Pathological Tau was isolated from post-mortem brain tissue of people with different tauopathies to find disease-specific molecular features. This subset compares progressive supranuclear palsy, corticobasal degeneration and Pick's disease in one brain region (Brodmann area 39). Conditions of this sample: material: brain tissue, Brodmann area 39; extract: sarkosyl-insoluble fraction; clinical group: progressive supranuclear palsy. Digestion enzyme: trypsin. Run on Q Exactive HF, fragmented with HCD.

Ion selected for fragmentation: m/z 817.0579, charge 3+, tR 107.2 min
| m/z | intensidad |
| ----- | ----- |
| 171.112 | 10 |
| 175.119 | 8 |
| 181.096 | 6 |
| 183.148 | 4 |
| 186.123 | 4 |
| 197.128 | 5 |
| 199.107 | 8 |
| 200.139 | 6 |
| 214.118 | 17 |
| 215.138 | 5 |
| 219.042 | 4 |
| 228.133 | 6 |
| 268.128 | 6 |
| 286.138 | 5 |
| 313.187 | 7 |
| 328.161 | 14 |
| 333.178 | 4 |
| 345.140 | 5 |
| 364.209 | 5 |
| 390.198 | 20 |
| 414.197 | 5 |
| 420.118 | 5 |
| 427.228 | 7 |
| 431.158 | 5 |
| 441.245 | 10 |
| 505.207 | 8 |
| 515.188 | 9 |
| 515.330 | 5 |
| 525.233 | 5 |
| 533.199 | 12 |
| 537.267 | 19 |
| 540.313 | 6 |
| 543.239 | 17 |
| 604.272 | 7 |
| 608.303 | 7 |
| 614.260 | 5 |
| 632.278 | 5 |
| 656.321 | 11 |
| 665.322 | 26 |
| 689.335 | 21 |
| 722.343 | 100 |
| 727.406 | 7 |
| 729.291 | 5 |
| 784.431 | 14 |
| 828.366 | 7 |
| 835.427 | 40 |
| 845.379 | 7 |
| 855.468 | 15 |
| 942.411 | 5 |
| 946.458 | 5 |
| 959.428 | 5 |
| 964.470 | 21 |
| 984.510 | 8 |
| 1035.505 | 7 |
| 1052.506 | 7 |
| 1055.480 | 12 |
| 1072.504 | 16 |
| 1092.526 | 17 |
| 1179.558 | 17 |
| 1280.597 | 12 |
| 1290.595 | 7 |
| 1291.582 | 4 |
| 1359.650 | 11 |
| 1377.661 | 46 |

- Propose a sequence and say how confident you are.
  GSDCGIVNVNIPTSGAEIGGAFGGEK (confidence 0.99)

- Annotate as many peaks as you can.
  y8	722.34
y15	1377.66
y9	835.43
y7	665.32
y15²⁺	689.34
y10	964.47
y4	390.20
y5	537.27
y13	1179.56
int PTSGAE	543.24
y12	1092.53
int VN	214.12
b11	1072.50
int NVN	328.16
y14	1280.60
b11-NH3	1055.48
b6	533.20
y15-H2O	1359.65
int GI	171.11
int NVNI	441.25
b6-H2O	515.19
a6	505.21
int PT	199.11
int VNVN	427.23
b9	845.38
y6	608.30
int VNV	313.19
y11	1035.51
int PT-H2O	181.10
int NI-CO	200.14
int NI	228.13
int PTS-H2O	268.13
y10-H2O	946.46
b8-NH3	729.29
int PTSGA	414.20
b10	959.43
b5	420.12
int PTS	286.14
b7-H2O	614.26
int SGAE	345.14
int DC	219.04
y3	333.18
int VN-CO	186.12

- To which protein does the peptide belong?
  Alpha-aminoadipic semialdehyde dehydrogenase (ALDH7A1, P49419), residues 475 to 500.

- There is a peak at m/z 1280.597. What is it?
  The peak at m/z 1280.597 comes from y14, that is, the last 14 residues (TSGAEIGGAFGGEK), charge 1+.